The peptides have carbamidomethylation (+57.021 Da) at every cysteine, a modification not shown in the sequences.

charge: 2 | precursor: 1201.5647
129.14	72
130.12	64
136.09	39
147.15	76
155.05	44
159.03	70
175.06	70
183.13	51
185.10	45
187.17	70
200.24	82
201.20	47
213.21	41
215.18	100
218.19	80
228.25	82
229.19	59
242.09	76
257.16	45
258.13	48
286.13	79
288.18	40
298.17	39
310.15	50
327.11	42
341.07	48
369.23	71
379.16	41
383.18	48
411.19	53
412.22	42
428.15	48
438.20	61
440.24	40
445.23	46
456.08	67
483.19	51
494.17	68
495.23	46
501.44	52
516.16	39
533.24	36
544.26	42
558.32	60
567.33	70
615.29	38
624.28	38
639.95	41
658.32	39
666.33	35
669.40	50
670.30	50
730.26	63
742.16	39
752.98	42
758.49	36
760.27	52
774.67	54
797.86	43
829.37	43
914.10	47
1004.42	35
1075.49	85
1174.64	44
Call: DVALGLEM(ox)EGLENWVYEYQK
P(correct): 0.90
Elemental formula: C108H160N24O36S
Precursor mass error: +0.0 ppm
Explained intensity: 26%
Cleavages seen: 8 of 19
Order not shown by the fragments: D1-V2, L4-G5, L6-W14, Y18-Q19
Peak assignments: 215.18 = b2, 286.13 = b3, 147.15 = y1, 129.14 = y1-H2O, 187.17 = a2, 567.33 = y4, 159.03 = Imm-W, 456.08 = b5, 730.26 = y5, 438.20 = y3, 258.13 = a3, 257.16 = y2-H2O, 829.37 = y6, 136.09 = Imm-Y

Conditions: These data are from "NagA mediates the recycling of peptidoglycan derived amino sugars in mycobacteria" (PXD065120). The sample originates from Mycolicibacterium smegmatis. Experimental condition: material: whole cells; medium: Middlebrook 7H9; time: mid-exponential phase (OD600 0.8); genotype: nagA deletion mutant. enzyme=trypsin. Instrument of acquisition: Orbitrap Fusion. Fragment m/z values are accurate only to about 0.5.